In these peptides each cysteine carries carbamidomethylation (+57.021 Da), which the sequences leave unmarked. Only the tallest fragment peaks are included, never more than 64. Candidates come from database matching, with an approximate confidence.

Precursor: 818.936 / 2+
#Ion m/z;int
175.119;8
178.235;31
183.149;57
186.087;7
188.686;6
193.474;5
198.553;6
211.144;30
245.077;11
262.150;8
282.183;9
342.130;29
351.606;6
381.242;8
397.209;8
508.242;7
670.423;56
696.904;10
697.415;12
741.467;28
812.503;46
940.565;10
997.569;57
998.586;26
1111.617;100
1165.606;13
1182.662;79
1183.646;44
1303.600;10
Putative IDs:
* DEPIANGQAAPIVVSR	99%
Modified residues: none
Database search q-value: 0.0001
Species: Trichoplusia ni
Measured neutral mass: 1635.857 Da
Assigned peaks:
ion	m/z
y1	175.119
internal-PI-CO	183.149
internal-AN	186.087
internal-PI	211.144
b2	245.077
y2	262.150
internal-PIA	282.183
b3	342.130
b5-H2O	508.242
y6	670.423
y14^2	696.904
y7	741.467
y8	812.503
y9	940.565
y10	997.569
y11	1111.617
y12	1182.662

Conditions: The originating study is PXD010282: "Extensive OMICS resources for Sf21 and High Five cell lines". Species in the dataset: Spodoptera frugiperda and Trichoplusia ni. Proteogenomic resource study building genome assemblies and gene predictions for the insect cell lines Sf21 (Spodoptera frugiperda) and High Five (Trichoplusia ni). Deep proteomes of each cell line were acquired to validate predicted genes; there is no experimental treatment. Sample details: strain: High Five; material: cells; extract: tryptic peptides, high pH reversed-phase prefractionated; method: MaxQuant Andromeda peak list, HCD FTMS. Digested with trypsin. Fragments with a clear isotope pattern were recalculated as singly charged ions.